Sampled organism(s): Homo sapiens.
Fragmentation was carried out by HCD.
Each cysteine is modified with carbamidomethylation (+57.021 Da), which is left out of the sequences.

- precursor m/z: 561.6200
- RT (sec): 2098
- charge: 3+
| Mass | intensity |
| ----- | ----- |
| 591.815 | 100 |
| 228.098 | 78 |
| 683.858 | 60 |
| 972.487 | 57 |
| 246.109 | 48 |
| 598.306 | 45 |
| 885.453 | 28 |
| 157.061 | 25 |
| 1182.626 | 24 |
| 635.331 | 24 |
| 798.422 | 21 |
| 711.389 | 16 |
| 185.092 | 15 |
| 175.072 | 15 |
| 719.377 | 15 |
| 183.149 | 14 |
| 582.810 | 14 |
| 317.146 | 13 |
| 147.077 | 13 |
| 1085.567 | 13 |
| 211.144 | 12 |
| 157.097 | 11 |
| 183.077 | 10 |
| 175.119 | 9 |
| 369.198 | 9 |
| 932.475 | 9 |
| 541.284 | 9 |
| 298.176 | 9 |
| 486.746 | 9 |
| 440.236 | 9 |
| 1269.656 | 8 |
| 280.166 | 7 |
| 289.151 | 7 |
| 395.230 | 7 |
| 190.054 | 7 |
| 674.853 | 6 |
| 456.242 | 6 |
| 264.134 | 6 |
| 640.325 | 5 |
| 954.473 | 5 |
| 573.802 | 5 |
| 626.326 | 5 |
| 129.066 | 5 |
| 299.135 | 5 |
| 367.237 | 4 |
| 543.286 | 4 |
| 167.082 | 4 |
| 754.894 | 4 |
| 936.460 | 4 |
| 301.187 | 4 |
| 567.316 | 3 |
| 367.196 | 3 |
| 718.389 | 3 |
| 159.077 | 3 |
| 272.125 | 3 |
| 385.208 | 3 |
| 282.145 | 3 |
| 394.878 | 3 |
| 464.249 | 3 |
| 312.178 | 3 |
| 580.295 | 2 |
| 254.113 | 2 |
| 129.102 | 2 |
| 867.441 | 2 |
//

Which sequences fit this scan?
#1 SSAAPSPLSSSLGTAGHR - high

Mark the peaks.
129.066 → internal AG
147.077 → a2
157.061 → b2-H2O
157.097 → internal PS-CO
159.077 → internal SA
167.082 → internal PS-H2O
175.072 → b2
175.119 → y1
183.149 → internal PL-CO
185.092 → internal PS
211.144 → internal PL
228.098 → b3-H2O
246.109 → b3
264.134 → internal PSP-H2O
280.166 → internal SPL-H2O
282.145 → internal PSP
289.151 → a4
298.176 → internal SPL
299.135 → b4-H2O
312.178 → y2
317.146 → b4
369.198 → y3
385.208 → internal SPLS
395.230 → internal PSPL
440.236 → y4
486.746 → y10^2
541.284 → y5
543.286 → y11^2
580.295 → y6-H2O
582.810 → y12-H2O^2
591.815 → y12^2
598.306 → y6
626.326 → y13-H2O^2
635.331 → y13^2
674.853 → y14-H2O^2
683.858 → y14^2
711.389 → y7
719.377 → y15^2
754.894 → y16^2
798.422 → y8
867.441 → y9-H2O
885.453 → y9
954.473 → y10-H2O
972.487 → y10
1182.626 → y12
1269.656 → y13